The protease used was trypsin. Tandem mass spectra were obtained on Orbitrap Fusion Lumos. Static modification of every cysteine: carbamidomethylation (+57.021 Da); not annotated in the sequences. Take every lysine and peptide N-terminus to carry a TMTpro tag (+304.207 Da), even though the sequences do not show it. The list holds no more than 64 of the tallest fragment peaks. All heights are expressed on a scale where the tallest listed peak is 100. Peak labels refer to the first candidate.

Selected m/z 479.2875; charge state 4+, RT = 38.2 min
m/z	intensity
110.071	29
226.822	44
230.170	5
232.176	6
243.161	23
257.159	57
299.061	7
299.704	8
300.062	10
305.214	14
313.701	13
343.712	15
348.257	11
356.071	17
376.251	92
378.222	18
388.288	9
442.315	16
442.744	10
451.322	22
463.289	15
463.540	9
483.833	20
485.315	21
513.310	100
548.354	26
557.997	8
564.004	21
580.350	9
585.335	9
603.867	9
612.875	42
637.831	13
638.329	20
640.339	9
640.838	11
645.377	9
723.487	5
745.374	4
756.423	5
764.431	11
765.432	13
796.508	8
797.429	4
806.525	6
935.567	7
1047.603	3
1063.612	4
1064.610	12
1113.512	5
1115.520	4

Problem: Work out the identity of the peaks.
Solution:
110.071	H immonium
257.159	b2++
305.214	cleaved tag
313.701	b3++
348.257	a1+
376.251	b1+
378.222	b4++
442.315	y2++
442.744	b5++
451.322	y1+
463.289	prec-CH4SO++++
463.540	prec-CH4SO++++ 13C
485.315	a2+
513.310	b2+
548.354	y4-CH4SO++
580.350	y4++

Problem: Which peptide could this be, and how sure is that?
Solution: AHIEEM[+15.9949]KK
Estimated probability: 99%

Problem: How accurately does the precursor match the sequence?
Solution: The theoretical value, m/z 479.2879, yields a relative error of -0.9 ppm.

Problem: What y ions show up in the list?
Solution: y1, y2 and y4.

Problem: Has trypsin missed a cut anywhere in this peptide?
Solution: Yes, 1; the enzyme did not cut after K7.

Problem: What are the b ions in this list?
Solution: b1, b2, b3, b4 and b5.